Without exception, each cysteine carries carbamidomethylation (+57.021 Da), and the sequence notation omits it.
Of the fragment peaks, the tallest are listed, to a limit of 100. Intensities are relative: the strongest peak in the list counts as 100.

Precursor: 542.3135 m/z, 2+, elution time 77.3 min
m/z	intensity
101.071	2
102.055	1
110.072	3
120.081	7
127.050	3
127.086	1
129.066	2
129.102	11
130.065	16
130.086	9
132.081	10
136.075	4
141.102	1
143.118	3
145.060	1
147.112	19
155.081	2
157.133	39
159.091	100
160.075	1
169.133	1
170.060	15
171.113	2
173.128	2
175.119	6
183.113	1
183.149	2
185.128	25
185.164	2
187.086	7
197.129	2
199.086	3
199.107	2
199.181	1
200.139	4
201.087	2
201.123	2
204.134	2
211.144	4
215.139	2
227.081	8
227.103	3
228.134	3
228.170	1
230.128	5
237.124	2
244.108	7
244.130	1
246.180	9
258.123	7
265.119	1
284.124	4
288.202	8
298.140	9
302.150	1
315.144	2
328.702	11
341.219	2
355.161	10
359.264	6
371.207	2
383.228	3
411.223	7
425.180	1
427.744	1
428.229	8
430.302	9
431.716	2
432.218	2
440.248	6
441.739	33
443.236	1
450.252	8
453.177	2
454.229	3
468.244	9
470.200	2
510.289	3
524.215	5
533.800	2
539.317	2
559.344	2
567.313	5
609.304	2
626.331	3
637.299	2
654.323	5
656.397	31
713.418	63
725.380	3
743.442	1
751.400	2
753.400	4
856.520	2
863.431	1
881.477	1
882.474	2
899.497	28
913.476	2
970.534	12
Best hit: LAWGPEAIVK [99%]
Modified residues: none; Error: +0.0 ppm; Share of listed intensity explained: 71%; Bond coverage: 9 of 9; Neutral mass: 1082.612 Da; Residues the ladder does not order: none
Peak assignments: E immonium at 102.055; internal GP-CO at 127.086; y1-H2O at 129.102; y1-NH3 at 130.086; y1 at 147.112; internal GP at 155.081; a2 at 157.133; W immonium at 159.091; b2 at 185.128; internal PE-CO at 199.107; internal EA at 201.087; internal PE at 227.103; y2-H2O at 228.170; internal AW-CO at 230.128; internal WG at 244.108; y2 at 246.180; internal AW at 258.123; internal GPE at 284.124; internal PEA at 298.140; internal AWG at 315.144; y6^2 at 328.702; internal GPEA at 355.161; y3 at 359.264; b3 at 371.207; internal PEAI at 411.223; b4 at 428.229; y4 at 430.302; y8-NH3^2 at 441.739; y8^2 at 450.252; internal WGPE at 470.200; internal PEAIV at 510.289; prec-NH3^2 at 533.800; y5 at 559.344; a6 at 626.331; b6 at 654.323; y6 at 656.397; y7 at 713.418; y8-NH3 at 882.474; y8 at 899.497; y9 at 970.534

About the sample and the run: Sample from Marchantia polymorpha. Conditions of this sample: run type: fraction series; material: thallus with rhizoids; pooled conditions: Tak-1, Tak-2, Mpfer-1, Mpmri-1; extract: strong cation exchange fractionation; fraction: SCX fraction 8. Peptides were produced with trypsin as the protease. Measured on Q Exactive Plus (HCD).